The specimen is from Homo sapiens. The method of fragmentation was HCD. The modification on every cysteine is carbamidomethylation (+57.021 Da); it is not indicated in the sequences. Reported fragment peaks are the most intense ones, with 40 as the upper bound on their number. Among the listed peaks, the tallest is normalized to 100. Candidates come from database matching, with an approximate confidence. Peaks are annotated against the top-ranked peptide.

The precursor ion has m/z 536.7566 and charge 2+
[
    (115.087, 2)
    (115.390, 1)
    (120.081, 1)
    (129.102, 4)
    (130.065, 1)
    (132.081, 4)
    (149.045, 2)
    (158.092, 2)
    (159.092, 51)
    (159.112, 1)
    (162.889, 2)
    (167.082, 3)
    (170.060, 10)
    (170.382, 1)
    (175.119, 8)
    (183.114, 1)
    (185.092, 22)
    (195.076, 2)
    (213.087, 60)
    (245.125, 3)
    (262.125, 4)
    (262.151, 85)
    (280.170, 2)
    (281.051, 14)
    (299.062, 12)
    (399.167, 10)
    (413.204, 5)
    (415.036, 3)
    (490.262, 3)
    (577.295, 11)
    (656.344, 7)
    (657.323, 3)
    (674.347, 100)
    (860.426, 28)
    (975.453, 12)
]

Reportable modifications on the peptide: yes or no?
Nope.

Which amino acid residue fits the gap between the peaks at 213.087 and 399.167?
The step is 186.080; tryptophan (W) has residue mass 186.079 and matches it.

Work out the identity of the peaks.
175.119 [y1 +R], 262.151 [y2 +S], 490.262 [y4 +LD], 577.295 [y5 +S], 674.347 [y6 +P], 860.426 [y7 +W], 975.453 [y8 +D], 213.087 [b2 +PD], 399.167 [b3 +W], 158.092 [y1-NH3], 245.125 [y2-NH3], 657.323 [y6-NH3], 195.076 [b2-H2O], 185.092 [a2], 413.204 [internal PSLD], 159.092 [imm(W)]

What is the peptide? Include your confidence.
* PDWPSLDSR [firm]

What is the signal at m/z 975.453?
m/z 975.453 is due to y8, that is, the last 8 residues (DWPSLDSR), charge 1+.

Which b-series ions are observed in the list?
b2 and b3.